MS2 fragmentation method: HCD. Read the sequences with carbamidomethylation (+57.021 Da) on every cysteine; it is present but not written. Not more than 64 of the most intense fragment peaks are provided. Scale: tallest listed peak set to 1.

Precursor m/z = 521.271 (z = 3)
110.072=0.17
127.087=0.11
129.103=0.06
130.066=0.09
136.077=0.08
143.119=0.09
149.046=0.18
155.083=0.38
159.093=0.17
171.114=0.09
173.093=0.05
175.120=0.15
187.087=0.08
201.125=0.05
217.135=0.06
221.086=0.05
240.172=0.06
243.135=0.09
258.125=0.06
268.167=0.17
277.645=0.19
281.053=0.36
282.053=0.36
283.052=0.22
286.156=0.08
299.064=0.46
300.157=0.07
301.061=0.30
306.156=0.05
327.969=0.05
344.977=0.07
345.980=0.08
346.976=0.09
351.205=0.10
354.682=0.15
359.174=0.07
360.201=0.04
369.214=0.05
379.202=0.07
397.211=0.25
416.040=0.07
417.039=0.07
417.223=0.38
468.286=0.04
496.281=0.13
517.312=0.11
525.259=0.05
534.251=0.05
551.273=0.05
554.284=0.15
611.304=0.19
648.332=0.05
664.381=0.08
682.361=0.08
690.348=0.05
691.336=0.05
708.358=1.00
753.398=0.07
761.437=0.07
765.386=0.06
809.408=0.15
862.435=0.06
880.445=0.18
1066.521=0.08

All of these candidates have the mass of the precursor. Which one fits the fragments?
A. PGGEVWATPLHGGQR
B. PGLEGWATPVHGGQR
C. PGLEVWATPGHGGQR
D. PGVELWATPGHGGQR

Option C. Matches among the b and y ions: 6 for A, 8 for B, 18 for C and 16 for D.

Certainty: secure, 99%
What each peak is: 175.120 y1, 360.201 y3, 417.223 y4, 554.284 y5, 277.645 y5 2+, 611.304 y6, 306.156 y6 2+, 708.358 y7, 354.682 y7 2+, 809.408 y8, 880.445 y9, 1066.521 y10, 155.083 b2, 268.167 b3, 397.211 b4, 496.281 b5, 682.361 b6, 753.398 b7, 286.156 y2-NH3, 691.336 y7-NH3, 862.435 y9-H2O, 379.202 b4-H2O, 127.087 a2, 240.172 a3, 369.214 a4, 468.286 a5, 143.119 internal GL-CO, 171.114 internal GL, 173.093 internal AT, 243.135 internal LE, 258.125 internal WA, 300.157 internal GLE, 359.174 internal WAT, 110.072 imm H, 159.093 imm W